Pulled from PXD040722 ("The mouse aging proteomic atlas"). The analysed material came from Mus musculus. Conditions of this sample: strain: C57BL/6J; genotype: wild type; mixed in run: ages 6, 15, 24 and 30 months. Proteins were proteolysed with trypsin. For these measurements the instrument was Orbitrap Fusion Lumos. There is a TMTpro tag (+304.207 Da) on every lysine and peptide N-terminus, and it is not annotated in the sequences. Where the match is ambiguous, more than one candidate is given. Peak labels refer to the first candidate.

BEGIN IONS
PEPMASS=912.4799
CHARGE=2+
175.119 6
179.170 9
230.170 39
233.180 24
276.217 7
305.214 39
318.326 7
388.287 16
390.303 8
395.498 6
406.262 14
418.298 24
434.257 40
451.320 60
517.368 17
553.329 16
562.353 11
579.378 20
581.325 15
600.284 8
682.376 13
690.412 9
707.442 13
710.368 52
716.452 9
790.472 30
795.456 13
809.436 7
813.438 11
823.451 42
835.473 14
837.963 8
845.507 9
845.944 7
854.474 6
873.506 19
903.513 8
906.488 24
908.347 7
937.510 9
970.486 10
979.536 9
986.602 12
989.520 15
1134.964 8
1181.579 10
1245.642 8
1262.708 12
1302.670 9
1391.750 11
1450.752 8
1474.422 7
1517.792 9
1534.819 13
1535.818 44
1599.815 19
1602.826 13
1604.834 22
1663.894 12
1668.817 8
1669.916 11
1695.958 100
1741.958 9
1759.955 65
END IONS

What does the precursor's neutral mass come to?
It comes to 1822.945 Da, via (m/z − 1.00728) × 2.

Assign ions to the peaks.
305.214 (intact tag) | 406.262 (a1) | 434.257 (b1) | 451.320 (y1) | 553.329 (a2) | 562.353 (y2-NH3) | 579.378 (y2) | 581.325 (b2) | 682.376 (a3) | 690.412 (y3-NH3) | 707.442 (y3) | 710.368 (b3) | 790.472 (y4-CH4SO) | 795.456 (a4) | 823.451 (b4) | 854.474 (y4) | 906.488 (b5-CH4SO) | 937.510 (y5-CH4SO) | 970.486 (b5) | 1181.579 (b7-CH4SO)

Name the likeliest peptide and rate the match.
EFELM(+15.99)M(+15.99)QQK 99%